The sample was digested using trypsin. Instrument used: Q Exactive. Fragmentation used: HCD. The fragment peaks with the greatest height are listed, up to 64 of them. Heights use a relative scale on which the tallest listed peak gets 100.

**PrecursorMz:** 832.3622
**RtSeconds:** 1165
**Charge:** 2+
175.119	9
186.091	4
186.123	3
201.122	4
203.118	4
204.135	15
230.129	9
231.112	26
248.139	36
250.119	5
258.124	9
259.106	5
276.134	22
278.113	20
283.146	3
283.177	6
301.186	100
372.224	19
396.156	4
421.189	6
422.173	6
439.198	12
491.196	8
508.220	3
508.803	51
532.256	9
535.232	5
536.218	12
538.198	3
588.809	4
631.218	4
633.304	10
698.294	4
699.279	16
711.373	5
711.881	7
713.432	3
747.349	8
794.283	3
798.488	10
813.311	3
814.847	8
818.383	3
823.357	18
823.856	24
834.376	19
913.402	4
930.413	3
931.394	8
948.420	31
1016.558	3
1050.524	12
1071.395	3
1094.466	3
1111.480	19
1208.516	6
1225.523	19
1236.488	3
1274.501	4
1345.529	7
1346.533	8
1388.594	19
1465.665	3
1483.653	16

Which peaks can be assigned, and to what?
- y(2)+ +GK, 204.135
- y(3)+ +P, 301.186
- y(4)+ +A, 372.224
- y(5)+ +C[+57.0215], 532.256
- y(6)+ +T, 633.304
- y(7)+ +N, 747.349
- y(8)+ +S, 834.376
- y(9)+ +N, 948.420
- y(10)+ +Y, 1111.480
- y(11)+ +N, 1225.523
- y(12)+ +Y, 1388.594
- b(2)+ +QF, 276.134
- b(3)+ +Y, 439.198
- y(2)-H2O+, 186.123
- y(3)-H2O+, 283.177
- y(9)-H2O+, 930.413
- y(9)-NH3+, 931.394
- y(10)-NH3+, 1094.466
- y(11)-NH3+, 1208.516
- b(2)-H2O+, 258.124
- b(2)-NH3+, 259.106
- b(3)-H2O+, 421.189
- b(3)-NH3+, 422.173
- b(4)-H2O+, 535.232
- b(4)-NH3+, 536.218
- b(5)-H2O+, 698.294
- b(5)-NH3+, 699.279
- b(6)-NH3+, 813.311
- b(10)-H2O+, 1274.501
- b(11)-H2O+, 1345.529
- a(2)+, 248.139
- parent-H2O++, 823.357
- parent-NH3++, 823.856
- int. YN-CO, 250.119
- int. YN, 278.113
- b(11)-H2O+ isotope, 1346.533

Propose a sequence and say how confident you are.
  QFYNYNSNTC[+57.0215]APGK	near certain

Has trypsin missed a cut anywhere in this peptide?
None present.

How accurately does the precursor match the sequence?
With a calculated m/z of 832.3621, the error comes to +0.1 ppm.

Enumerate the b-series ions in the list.
b2 and b3.

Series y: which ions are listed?
y2, y3, y4, y5, y6, y7, y8, y9, y10, y11 and y12.